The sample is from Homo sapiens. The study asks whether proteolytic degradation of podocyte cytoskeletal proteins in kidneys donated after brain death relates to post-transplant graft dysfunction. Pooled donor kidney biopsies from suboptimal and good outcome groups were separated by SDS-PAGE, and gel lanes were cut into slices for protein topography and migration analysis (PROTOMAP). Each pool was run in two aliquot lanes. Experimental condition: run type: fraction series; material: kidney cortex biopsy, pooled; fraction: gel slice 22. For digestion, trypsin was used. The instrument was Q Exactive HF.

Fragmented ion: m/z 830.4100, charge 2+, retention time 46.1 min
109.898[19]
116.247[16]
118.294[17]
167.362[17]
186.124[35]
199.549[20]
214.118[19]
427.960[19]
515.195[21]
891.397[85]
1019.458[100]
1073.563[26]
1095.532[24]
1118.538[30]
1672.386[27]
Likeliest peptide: no reliable match